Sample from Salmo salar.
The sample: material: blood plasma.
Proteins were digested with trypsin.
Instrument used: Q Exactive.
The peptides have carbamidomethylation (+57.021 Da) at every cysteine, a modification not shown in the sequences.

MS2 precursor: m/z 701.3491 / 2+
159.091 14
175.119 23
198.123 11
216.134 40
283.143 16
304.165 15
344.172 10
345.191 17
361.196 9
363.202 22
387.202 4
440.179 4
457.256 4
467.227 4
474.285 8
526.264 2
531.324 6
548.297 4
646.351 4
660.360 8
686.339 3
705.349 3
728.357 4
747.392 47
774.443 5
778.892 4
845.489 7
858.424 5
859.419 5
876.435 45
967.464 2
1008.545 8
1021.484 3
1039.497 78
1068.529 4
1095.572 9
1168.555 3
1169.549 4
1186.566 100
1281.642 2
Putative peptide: SKFYESWLWR
Posterior probability: 0.99
Close rivals: none in contention
Modified residues: none | Theoretical neutral mass: 1400.6877 Da | Precursor mass error: -2.9 ppm | Bonds covered: 8 of 9 | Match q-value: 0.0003 | Protein: Venom factor isoform X1 (LOC106592053, A0ABM3DZ83) | Protein positions: 866-875 | Organism: Salmo salar | Precursor neutral mass: 1400.684 Da | Order not shown by the fragments: S1-K2
Assignments:
| m/z | ion |
|---|---|
| 159.091 | imm. W |
| 175.119 | y1 |
| 198.123 | b2-H2O |
| 216.134 | b2 |
| 344.172 | y2-NH3 |
| 345.191 | b3-H2O |
| 361.196 | y2 |
| 363.202 | b3 |
| 387.202 | internal SWL |
| 440.179 | internal FYE |
| 457.256 | y3-NH3 |
| 474.285 | y3 |
| 526.264 | b4 |
| 660.360 | y4 |
| 747.392 | y5 |
| 858.424 | y6-H2O |
| 876.435 | y6 |
| 1021.484 | y7-H2O |
| 1039.497 | y7 |
| 1168.555 | y8-H2O |
| 1169.549 | y8-NH3 |
| 1186.566 | y8 |
Likely also present: VQNDFSDEFYTSSWSYAKDEVKR, 4+, precursor 701.07. Ions: y4 531.324, y5 646.351, y6 774.443, y8 1008.545, y9 1095.572